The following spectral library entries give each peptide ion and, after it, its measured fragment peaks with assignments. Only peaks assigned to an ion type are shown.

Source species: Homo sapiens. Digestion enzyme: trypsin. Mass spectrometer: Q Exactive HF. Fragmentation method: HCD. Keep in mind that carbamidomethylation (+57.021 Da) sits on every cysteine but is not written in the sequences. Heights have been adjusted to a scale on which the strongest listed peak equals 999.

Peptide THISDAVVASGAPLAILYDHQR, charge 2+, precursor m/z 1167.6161
175.119 96 y1
239.114 870 b2
352.197 519 b3
423.209 101 y3-17
440.237 828 y3
536.247 93 b5-18
554.260 223 b5
555.254 188 y4
607.287 106 b6-18
625.293 770 b6
696.367 129 a7
706.349 100 b7-18
724.363 999 b7
823.439 533 b8
831.406 129 y6
894.466 300 b9
1109.558 296 b12
1225.672 775 y10
1296.685 118 y11
1353.743 443 y12
1440.751 648 y13
1493.809 112 y14-18
1511.789 684 y14
1610.865 803 y15
1709.947 229 y16
1983.034 122 y19
Assignment confidence: secure

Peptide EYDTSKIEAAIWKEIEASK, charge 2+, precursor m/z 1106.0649
159.092 148 W immonium
216.135 192 y2-18
234.144 305 y2
265.117 168 a2
275.102 130 b2-18
293.111 115 b2
305.181 435 y3
315.179 101 int WK
390.130 175 b3-18
416.213 103 y4-18
434.226 512 y4
491.176 194 b4-18
509.187 343 b4
547.309 374 y5
658.347 194 y6-18
676.349 357 y6
804.449 440 y7
819.390 613 b7-18
837.396 683 b7
902.499 416 y16^2+
966.440 298 b8
990.527 999 y8
1019.471 147 b9-18
1037.486 169 b9
1090.513 188 b10-18
1097.062 748 precursor-18^2+
1103.608 181 y9
1108.529 156 b10
1174.654 360 y10
1221.596 382 b11
1245.675 737 y11
1374.721 762 y12
1375.725 795 y12 isotope
1407.696 327 b12
1487.820 686 y13
Assignment confidence: secure

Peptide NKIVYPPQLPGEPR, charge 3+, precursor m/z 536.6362
136.076 168 Y immonium
155.082 39 int PG
158.093 38 y1-17
175.119 158 y1
226.118 141 b2-17
243.146 59 b2
255.145 146 y2-17
272.171 481 y2
278.148 215 y5^2+
284.125 61 int PGE
323.171 180 int PPQ
339.203 36 b3-17
356.230 48 b3
358.210 102 b6^2+
436.256 44 int PPQL
455.298 96 b4
458.236 193 y4
495.771 57 y9^2+
538.264 44 y5-17
555.288 999 y5
601.336 40 b5-17
618.360 352 b5
668.373 196 y6
715.417 74 b6
796.432 80 y7
893.484 142 y8
940.526 109 b8
Assignment confidence: secure